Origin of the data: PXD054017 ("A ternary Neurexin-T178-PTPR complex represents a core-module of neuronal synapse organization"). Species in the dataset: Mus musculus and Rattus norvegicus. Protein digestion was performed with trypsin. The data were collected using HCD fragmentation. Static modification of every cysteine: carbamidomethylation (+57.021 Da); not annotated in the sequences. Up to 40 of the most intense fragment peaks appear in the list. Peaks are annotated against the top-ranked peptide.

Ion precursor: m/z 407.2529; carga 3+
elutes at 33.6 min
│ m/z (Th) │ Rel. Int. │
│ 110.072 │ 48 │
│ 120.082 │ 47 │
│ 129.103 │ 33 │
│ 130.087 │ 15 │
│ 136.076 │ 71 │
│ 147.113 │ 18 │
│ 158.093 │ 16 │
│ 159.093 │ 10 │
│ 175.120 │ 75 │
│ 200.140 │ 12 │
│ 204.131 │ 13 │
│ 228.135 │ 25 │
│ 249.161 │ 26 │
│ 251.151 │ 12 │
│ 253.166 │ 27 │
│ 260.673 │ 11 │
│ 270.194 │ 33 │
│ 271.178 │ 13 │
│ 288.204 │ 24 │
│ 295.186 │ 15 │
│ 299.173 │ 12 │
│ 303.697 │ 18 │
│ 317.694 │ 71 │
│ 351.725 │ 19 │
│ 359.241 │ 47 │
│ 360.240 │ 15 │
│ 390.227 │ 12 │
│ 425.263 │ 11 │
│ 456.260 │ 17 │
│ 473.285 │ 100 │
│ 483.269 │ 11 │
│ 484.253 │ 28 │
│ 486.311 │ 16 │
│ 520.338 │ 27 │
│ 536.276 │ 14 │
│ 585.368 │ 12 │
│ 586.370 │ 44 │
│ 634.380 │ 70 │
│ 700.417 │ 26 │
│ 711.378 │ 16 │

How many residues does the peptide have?
Number of residues: 10.

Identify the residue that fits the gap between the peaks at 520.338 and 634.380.
The gap is 114.042, which matches asparagine (N), residue mass 114.043.

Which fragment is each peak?
175.12	y1 +R
288.20	y2 +I
359.24	y3 +A
473.29	y4 +N
586.37	y5 +I
700.42	y6 +N
270.19	b2 +LR
204.13	b3^2+ +H
520.34	b4 +L
260.67	b4^2+
634.38	b5 +N
317.69	b5^2+
158.09	y1-NH3
271.18	y2-NH3
456.26	y4-NH3
253.17	b2-NH3
390.23	b3-NH3
200.14	int LN-CO
228.14	int LN
251.15	int HL
299.17	int INA
110.07	Imm-H

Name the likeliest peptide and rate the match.
1. LRHLNINAIR (99%)

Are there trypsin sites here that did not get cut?
1 missed, following R2.

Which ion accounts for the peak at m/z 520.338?
m/z: 520.338 | Ion: b4 | Description: the first 4 residues (LRHL), charge 1+

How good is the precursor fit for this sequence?
Theoretical m/z = 407.2509, thus error = +4.9 ppm.

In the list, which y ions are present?
y1, y2, y3, y4, y5 and y6.